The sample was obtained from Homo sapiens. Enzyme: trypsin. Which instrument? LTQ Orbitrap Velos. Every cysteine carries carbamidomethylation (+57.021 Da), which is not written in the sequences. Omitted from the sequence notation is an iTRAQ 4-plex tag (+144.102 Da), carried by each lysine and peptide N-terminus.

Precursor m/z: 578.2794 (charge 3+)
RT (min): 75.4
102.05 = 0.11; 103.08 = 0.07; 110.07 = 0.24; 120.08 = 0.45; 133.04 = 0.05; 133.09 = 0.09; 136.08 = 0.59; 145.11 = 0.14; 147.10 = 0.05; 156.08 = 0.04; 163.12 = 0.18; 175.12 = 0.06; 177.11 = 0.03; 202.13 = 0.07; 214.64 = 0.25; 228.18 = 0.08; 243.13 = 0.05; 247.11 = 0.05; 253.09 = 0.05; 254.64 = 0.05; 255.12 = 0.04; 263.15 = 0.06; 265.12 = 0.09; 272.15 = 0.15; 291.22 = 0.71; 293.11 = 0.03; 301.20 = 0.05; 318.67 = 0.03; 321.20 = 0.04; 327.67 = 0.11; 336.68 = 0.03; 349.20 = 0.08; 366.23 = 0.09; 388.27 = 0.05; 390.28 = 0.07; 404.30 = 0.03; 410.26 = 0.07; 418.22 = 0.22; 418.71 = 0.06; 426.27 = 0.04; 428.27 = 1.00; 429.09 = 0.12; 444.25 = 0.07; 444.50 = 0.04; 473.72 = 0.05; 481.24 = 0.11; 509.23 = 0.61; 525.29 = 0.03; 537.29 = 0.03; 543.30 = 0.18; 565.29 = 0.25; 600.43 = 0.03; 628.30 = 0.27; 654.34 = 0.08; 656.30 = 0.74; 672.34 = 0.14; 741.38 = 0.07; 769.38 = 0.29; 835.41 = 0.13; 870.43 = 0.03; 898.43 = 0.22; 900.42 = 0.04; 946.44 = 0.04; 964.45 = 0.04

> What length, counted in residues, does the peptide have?
Its length is 11 residues.

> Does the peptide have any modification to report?
None to report.

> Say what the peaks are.
102.05 immonium E | 110.07 immonium H | 120.08 immonium F | 133.04 immonium C(cam) | 136.08 immonium Y | 145.11 intact tag | 202.13 b1 | 214.64 y2^2 | 243.13 int. LE | 253.09 int. DH | 263.15 y3-H2O^2 | 265.12 int. EY-CO | 272.15 y3^2 | 291.22 y1 | 293.11 int. EY | 321.20 a2 | 327.67 y4-H2O^2 | 336.68 y4^2 | 349.20 b2 | 410.26 y2-H2O | 428.27 y2 | 473.72 y6-H2O^2 | 481.24 a3 | 509.23 b3 | 525.29 y3-H2O | 543.30 y3 | 628.30 a4 | 656.30 b4 | 672.34 y4 | 741.38 a5 | 769.38 b5 | 835.41 y5 | 870.43 a6 | 898.43 b6 | 946.44 y6-H2O | 964.45 y6

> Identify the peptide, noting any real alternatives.
GFCFLEYEDHK
Est. probability: 99%

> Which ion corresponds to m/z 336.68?
Identity of m/z 336.68: y4^2 - the last 4 residues (EDHK), charge 2+.

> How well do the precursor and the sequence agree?
The mass error is -0.4 ppm, as the calculated m/z is 578.2796.